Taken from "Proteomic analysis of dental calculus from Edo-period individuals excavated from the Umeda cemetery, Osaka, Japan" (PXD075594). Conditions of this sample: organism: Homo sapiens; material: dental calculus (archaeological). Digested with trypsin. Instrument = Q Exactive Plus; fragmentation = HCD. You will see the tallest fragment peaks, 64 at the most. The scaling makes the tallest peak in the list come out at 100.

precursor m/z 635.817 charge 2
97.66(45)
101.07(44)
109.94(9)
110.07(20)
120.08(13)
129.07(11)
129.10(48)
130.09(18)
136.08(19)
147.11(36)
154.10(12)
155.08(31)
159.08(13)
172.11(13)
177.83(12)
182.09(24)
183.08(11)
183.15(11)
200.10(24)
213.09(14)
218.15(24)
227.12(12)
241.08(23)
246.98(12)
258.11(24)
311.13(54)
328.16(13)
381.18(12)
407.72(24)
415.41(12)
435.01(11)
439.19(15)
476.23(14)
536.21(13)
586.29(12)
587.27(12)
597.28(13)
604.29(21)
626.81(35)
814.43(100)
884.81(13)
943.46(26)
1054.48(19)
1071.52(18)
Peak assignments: y(1) = 147.11; y(2) = 218.15; y(4) = 476.23; y(5) = 604.29; y(7) = 814.43; y(7)(2+) = 407.72; y(8) = 943.46; y(9) = 1071.52; b(2) = 200.10; b(3) = 328.16; y(1)-H2O = 129.10; y(1)-NH3 = 130.09; y(5)-NH3 = 587.27; b(2)-H2O = 182.09; b(2)-NH3 = 183.08; b(3)-NH3 = 311.13; b(4)-H2O = 439.19; a(1) = 101.07; a(2) = 172.11; parent-H2O(2+) = 626.81; int(QE) = 258.11; int(PIQEE) = 597.28
Match: QAQEPIQEEAK (prob. 0.99)
PTMs: none; Molecular formula: C53H87N15O21; Matched intensity: 64%; Backbone bonds with an ion: 7 of 10; Measured neutral mass: 1269.619 Da; Order not fixed by the main ion series: Q1-A2, P5-I6